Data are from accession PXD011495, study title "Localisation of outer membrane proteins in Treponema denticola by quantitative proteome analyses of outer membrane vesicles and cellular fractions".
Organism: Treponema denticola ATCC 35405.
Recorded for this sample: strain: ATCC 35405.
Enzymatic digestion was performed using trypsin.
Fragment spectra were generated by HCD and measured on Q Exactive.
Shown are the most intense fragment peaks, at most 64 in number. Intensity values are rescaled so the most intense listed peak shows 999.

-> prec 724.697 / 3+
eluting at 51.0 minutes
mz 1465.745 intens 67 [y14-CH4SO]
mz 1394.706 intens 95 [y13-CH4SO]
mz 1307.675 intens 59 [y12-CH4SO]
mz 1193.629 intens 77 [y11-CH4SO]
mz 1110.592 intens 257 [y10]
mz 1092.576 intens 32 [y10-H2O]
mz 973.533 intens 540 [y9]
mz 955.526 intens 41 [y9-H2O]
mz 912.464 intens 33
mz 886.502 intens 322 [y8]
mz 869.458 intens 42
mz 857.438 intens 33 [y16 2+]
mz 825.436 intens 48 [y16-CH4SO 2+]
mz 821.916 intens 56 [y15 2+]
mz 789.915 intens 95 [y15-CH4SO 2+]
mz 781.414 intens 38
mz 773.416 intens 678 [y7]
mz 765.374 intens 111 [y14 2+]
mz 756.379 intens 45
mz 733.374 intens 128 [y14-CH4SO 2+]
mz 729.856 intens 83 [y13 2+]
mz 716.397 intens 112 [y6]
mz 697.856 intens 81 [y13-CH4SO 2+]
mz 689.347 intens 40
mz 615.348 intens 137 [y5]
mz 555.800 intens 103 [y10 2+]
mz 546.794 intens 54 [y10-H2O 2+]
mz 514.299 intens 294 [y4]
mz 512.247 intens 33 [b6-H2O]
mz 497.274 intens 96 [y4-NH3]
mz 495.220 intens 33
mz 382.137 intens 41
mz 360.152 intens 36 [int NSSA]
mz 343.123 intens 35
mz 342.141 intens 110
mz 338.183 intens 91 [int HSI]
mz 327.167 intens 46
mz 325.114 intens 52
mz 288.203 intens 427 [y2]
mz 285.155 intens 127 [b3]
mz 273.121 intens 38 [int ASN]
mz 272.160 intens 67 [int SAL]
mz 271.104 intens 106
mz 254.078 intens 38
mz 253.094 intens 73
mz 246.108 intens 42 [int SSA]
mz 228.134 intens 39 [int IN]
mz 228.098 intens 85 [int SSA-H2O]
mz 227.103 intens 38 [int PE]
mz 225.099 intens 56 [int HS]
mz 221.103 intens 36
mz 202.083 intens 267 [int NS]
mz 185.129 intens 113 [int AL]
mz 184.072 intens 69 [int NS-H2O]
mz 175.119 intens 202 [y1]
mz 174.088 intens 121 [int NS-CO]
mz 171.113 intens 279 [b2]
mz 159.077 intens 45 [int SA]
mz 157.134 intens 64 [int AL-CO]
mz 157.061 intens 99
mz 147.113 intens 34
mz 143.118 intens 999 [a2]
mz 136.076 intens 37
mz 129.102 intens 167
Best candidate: GINSSALASNM(ox)HSIGTTPEIR
Chance of being right: 0.99
Mods: oxidation on M11 | Molecular formula: C89H150N28O33S | Calculated mass: 2171.0641 Da | Matched intensity: 86% | Backbone bonds with an ion: 15 of 20 | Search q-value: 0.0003 | Observed mass: 2171.069 Da